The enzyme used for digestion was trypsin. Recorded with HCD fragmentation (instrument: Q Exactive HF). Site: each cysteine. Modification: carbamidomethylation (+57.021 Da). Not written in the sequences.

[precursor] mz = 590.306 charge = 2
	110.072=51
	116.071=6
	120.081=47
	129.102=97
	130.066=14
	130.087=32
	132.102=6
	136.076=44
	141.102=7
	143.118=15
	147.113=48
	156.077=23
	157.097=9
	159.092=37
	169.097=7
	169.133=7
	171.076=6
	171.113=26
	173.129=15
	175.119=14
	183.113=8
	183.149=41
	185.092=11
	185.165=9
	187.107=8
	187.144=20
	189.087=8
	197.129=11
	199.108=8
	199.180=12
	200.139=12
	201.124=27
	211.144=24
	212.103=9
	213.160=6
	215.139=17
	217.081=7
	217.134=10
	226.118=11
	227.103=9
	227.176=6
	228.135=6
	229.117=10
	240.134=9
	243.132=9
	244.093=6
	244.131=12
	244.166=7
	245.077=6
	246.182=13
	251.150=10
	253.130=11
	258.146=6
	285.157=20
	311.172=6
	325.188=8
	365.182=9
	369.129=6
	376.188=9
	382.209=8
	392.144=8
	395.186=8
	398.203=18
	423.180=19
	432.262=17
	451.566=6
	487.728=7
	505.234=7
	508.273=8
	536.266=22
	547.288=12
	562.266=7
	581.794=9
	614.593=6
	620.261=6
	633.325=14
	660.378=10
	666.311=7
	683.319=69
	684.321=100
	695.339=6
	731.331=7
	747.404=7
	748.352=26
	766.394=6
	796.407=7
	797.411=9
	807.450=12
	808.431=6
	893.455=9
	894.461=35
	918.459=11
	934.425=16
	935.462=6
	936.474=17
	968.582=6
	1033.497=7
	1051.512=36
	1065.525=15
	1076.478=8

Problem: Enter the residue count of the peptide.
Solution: Peptide length = 9 residues.

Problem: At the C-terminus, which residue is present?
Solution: Lysine (K).

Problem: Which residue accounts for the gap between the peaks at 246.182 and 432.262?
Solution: It works out to 186.080, which fits tryptophan (W) (residue mass 186.079).

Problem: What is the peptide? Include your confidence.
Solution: KDEFIDWVK (confidence 0.99)

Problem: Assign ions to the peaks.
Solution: 120.081 (immonium F); 129.102 (y1-H2O); 130.087 (y1-NH3); 147.113 (y1); 159.092 (immonium W); 226.118 (b2-H2O); 227.103 (b2-NH3); 244.131 (b2); 246.182 (y2); 376.188 (int. FID); 392.144 (int. DEF); 432.262 (y3); 505.234 (int. DEFI); 547.288 (y4); 562.266 (int. FIDW); 581.794 (precursor-NH3^2); 633.325 (b5); 660.378 (y5); 731.331 (b6-NH3); 748.352 (b6); 807.450 (y6); 918.459 (y7-H2O); 934.425 (b7); 936.474 (y7); 1033.497 (b8); 1051.512 (y8)

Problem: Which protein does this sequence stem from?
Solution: IMP-specific 5'-nucleotidase 1 (ISN1, Q99312), residues 16 to 24.

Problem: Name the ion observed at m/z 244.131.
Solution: m/z 244.131 is labelled b2, which refers to the first 2 residues (KD), charge 1+.

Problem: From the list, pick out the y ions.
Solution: y1, y2, y3, y4, y5, y6, y7 and y8.